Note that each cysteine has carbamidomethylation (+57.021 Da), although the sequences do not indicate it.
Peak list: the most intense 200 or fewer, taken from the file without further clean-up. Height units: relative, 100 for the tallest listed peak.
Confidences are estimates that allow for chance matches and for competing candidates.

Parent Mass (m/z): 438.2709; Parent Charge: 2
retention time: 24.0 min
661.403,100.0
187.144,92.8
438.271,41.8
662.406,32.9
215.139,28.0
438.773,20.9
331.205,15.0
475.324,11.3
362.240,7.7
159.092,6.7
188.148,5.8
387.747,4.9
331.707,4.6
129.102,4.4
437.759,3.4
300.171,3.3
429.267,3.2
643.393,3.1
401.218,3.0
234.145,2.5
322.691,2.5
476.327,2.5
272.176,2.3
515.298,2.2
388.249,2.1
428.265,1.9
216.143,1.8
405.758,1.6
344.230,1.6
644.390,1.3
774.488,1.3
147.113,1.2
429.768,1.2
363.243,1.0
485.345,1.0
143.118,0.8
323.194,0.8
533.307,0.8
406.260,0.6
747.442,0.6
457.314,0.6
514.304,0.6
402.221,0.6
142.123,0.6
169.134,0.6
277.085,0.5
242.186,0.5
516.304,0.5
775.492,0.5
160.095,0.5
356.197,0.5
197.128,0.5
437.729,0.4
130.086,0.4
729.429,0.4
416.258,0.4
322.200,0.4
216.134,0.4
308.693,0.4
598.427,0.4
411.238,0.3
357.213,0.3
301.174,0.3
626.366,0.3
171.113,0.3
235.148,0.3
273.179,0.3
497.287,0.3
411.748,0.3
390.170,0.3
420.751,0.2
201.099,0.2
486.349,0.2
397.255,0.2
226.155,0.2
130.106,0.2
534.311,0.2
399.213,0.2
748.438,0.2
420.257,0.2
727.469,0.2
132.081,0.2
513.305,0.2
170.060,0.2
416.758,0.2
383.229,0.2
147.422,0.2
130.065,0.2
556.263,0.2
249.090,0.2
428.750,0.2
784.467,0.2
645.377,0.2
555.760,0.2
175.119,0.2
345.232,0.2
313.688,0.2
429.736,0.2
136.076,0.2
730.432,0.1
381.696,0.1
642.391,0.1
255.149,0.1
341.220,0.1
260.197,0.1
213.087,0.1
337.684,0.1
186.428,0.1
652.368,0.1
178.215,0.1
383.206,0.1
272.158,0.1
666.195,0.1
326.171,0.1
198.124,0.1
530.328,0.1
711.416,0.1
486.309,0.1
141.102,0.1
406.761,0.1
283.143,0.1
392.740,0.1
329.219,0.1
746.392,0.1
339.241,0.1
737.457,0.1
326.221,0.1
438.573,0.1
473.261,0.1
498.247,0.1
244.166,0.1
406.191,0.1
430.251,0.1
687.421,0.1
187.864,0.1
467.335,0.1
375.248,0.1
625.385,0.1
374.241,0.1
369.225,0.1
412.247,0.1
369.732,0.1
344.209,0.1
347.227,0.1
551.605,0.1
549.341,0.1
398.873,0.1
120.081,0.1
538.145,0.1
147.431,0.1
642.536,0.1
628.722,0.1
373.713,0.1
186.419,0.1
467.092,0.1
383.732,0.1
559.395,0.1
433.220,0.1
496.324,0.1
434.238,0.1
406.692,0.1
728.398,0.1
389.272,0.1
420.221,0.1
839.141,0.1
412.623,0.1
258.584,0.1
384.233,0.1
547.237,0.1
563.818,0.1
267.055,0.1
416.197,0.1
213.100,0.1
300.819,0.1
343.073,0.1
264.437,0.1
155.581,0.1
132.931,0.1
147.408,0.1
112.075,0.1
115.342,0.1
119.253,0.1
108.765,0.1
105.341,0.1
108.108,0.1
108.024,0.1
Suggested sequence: TIWIKSK
Certainty: 99%
PTMs: none
Formula: C42H70N10O10
Monoisotopic mass: 874.5276 Da
Intensity explained: 94%
Bonds covered: 6 of 6
Marked peaks: 661.403 is y5; 187.144 is a2; 438.271 is p^2; 662.406 is y5 13C; 215.139 is b2; 438.773 is p^2 13C; 331.205 is y5^2; 475.324 is y4; 362.240 is y3; 159.092 is W immonium; 188.148 is a2 13C; 387.747 is y6^2; 331.707 is y5^2 13C; 129.102 is y1-H2O; 300.171 is int. IW; 429.267 is p-H2O^2; 643.393 is y5-H2O; 401.218 is b3; 234.145 is y2; 322.691 is y5-NH3^2; 476.327 is y4 13C; 272.176 is int. IW-CO; 515.298 is int. WIKS; 388.249 is y6^2 13C; 428.265 is int. WIK; 216.143 is b2 13C; 344.230 is y3-H2O; 774.488 is y6; 147.113 is y1; 429.768 is p-H2O^2 13C; 363.243 is y3 13C; 323.194 is y5-NH3^2 13C; 457.314 is y4-H2O; 514.304 is b4; 402.221 is b3 13C; 242.186 is int. IK; 516.304 is int. WIKS 13C; 775.492 is y6 13C; 160.095 is W immonium 13C; 197.128 is b2-H2O; 130.086 is y1-NH3; 729.429 is b6; 322.200 is y5-H2O^2; 216.134 is y2-H2O; 301.174 is int. IW 13C; 235.148 is y2 13C; 273.179 is int. IW-CO 13C; 130.106 is y1-H2O 13C; 345.232 is y3-H2O 13C; 730.432 is b6 13C; 642.391 is b5; 383.206 is b3-H2O; 711.416 is b6-H2O; 486.309 is a4; 329.219 is int. IKS

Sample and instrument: Recorded for this sample: run type: standard. Fragmented using HCD. Sample: chemically synthesised peptides.